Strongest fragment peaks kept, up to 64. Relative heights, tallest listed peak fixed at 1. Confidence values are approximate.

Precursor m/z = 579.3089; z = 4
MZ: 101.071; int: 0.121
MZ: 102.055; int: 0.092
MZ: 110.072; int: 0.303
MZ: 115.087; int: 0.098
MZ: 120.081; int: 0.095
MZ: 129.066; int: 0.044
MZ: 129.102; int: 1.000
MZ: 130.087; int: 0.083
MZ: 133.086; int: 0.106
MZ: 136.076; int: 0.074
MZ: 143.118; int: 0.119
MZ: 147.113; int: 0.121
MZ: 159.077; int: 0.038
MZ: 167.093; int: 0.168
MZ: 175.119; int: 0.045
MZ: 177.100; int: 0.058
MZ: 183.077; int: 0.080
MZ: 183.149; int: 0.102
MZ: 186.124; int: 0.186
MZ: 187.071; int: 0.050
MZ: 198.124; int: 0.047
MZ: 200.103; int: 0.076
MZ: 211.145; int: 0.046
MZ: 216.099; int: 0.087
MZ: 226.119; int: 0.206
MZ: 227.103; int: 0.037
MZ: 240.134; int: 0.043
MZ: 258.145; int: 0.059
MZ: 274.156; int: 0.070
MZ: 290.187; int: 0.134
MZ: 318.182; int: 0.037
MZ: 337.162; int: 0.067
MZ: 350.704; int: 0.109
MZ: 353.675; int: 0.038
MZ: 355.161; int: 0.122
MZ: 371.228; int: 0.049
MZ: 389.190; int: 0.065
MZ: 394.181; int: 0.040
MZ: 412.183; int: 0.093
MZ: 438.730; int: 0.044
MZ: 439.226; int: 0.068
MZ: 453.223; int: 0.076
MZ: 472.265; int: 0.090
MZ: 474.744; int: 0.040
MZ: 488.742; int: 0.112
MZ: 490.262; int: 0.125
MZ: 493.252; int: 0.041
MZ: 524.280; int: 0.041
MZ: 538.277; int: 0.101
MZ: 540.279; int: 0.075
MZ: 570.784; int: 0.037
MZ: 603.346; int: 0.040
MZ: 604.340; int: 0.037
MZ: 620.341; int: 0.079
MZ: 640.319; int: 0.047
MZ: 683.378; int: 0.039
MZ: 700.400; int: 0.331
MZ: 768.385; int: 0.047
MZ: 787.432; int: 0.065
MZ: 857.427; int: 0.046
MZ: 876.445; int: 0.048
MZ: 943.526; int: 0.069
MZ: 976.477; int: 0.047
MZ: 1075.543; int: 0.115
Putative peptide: AQH[Carbamidomethyl]VFQHAVPQEGKPITNQK
ID confidence: low
Also possible: [Carbamidomethyl]-AQHVFQHAVPQEGKPITNQK - very low
Positional isomers that this scan does not fully resolve.
Neutral mass: 2313.206 Da
Matched peaks for the first candidate: 101.071 = immonium Q | 102.055 = immonium E | 110.072 = immonium H | 120.081 = immonium F | 129.102 = y1-H2O | 130.087 = y1-NH3 | 147.113 = y1 | 183.077 = b2-NH3 | 200.103 = b2 | 258.145 = y2-NH3 | 337.162 = internal QHA | 350.704 = y6^2 | 355.161 = internal PQE | 394.181 = b3 | 412.183 = internal PQEG | 453.223 = b7^2 | 488.742 = b8^2 | 490.262 = y4 | 493.252 = b4 | 538.277 = b9^2 | 540.279 = internal PQEGK | 603.346 = y5 | 620.341 = y11^2 | 640.319 = b5 | 683.378 = y6-NH3 | 700.400 = y6 | 768.385 = b6 | 976.477 = b8 | 1075.543 = b9

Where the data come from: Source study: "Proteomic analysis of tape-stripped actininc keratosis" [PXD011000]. The sample under study is from Homo sapiens. The study evaluates tape stripping of the stratum corneum as a non-invasive way to profile the skin proteome in actinic keratosis. Tape strips from lesional and normal skin of five patients were analysed by label-free LC-MS/MS, each in two technical replicate injections. Sample details: material: skin stratum corneum (tape strip); clinical group: actinic keratosis lesion. The digestion used trypsin. Instrument and fragmentation method: Q Exactive, HCD.